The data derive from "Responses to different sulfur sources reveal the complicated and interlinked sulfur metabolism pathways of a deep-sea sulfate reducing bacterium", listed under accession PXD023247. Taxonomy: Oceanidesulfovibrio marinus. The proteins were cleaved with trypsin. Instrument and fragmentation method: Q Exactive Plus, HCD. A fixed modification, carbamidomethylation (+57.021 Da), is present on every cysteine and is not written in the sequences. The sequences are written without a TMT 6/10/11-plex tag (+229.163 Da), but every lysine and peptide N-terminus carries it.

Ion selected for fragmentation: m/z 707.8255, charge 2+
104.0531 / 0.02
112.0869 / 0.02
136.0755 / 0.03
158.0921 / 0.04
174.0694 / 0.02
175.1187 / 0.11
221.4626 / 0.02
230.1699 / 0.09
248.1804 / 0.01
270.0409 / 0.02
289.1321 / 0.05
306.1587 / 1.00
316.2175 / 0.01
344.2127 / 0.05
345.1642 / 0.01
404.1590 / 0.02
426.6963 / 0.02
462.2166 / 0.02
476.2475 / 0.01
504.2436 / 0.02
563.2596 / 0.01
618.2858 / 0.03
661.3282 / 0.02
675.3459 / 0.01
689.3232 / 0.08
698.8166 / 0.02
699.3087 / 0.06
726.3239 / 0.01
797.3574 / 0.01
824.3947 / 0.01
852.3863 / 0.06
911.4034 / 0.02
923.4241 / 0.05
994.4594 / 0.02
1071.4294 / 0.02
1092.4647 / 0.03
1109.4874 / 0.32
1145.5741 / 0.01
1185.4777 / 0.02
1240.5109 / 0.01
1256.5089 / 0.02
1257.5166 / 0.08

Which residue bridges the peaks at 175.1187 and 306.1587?
The interval measures 131.0400 and matches methionine (M), residue mass 131.0405.

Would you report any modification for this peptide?
Modifications to report: none.

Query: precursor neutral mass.
1413.636 Da, from (m/z − 1.00728) × 2.

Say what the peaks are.
- y2, 306.1587
- b8, 1109.4874
- y1, 175.1187
- whole tag, 230.1699
- b4, 689.3232
- prec-NH3++, 699.3087
- b5, 852.3863
- y2-NH3, 289.1321
- b6, 923.4241
- b1, 344.2127
- y1-NH3, 158.0921
- b3, 618.2858
- Imm-Y, 136.0755
- b8-NH3, 1092.4647
- b7, 994.4594
- b2, 504.2436
- y9, 1071.4294
- Imm-R-NH3, 112.0869
- Imm-M, 104.0531
- y3-NH3, 404.1590
- prec-H2O++, 698.8166
- y8, 911.4034
- a4, 661.3282
- y7, 797.3574
- a5, 824.3947
- a2, 476.2475
- y5, 563.2596
- a1, 316.2175
- y6, 726.3239

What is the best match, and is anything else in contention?
NCNAYAADMR
Estimated probability: 0.99

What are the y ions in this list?
y1, y2, y5, y6, y7, y8 and y9.

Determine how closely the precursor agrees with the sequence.
The theoretical m/z is 707.8239, which gives an error of +2.3 ppm.

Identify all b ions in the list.
b1, b2, b3, b4, b5, b6, b7 and b8.